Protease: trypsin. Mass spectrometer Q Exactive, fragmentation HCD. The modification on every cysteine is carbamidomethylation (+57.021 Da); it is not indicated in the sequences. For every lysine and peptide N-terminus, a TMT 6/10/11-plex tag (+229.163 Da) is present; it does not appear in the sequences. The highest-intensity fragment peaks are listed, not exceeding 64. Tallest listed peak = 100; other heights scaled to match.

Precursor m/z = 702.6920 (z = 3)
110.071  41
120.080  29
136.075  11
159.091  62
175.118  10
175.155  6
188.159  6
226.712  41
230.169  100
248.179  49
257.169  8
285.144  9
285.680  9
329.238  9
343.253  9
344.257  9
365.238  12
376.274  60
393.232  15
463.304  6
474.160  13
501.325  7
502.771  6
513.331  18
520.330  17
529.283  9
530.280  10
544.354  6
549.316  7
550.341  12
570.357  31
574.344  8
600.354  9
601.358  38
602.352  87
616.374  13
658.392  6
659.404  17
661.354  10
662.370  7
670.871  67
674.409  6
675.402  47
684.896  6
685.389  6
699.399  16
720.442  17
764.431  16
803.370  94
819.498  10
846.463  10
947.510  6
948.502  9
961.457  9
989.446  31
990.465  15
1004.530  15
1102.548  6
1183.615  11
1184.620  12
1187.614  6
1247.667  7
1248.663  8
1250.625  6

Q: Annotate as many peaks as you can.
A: 376.27 y1 +K, 513.33 y2 +H, 257.17 y2++, 570.36 y3 +G, 285.68 y3++, 699.40 y4 +E, 846.46 y5 +F, 947.51 y6 +T, 1004.53 y7 +G, 502.77 y7++, 530.28 b3 +NGE, 803.37 b6 +TGD, 989.45 b7 +W, 961.46 a7, 110.07 H immonium, 120.08 F immonium, 159.09 W immonium, 230.17 tag ion, 990.47 b7 M+1

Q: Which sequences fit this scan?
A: NGETGDWIGTFEGHK
Estimated confidence: 99%

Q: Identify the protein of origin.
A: Serine-threonine kinase receptor-associated protein (At1g52730, Q9SSS7), residues 47 to 61; the same sequence is also encoded elsewhere (other genes: 3).